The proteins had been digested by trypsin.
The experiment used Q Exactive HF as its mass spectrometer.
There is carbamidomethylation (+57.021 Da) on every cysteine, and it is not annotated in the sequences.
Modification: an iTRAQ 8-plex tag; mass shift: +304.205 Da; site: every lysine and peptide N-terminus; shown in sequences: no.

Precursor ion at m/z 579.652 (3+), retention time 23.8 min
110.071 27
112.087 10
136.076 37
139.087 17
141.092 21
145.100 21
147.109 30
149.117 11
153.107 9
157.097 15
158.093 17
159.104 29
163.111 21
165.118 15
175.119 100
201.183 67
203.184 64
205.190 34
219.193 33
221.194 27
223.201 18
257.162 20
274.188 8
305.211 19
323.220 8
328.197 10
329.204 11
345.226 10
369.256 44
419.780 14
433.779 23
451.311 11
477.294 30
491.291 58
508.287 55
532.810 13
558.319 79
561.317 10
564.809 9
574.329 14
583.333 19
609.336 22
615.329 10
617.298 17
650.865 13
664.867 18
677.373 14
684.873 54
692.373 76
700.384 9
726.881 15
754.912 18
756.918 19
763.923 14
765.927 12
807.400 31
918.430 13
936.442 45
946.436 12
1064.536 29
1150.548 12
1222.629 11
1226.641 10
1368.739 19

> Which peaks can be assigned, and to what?
| m/z | ion |
|---|---|
| 175.119 | y1 |
| 558.319 | precursor-CH4SO+++ |
| 692.373 | y6-CH4SO |
| 491.291 | b3++ |
| 508.287 | y4 |
| 936.442 | y8-CH4SO |
| 369.256 | b1++ |
| 136.076 | Imm-Y |
| 807.400 | y7-CH4SO |
| 433.779 | b2++ |
| 609.336 | y5 |
| 257.162 | y2-NH3 |
| 305.211 | intact tag |
| 158.093 | y1-NH3 |
| 112.087 | Imm-R-NH3 |
| 345.226 | y3 |
| 328.197 | y3-NH3 |
| 615.329 | b5++ |
| 564.809 | b4++ |
| 274.188 | y2 |

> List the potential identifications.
{"KEDM(+15.99)TYAVR": "99%"}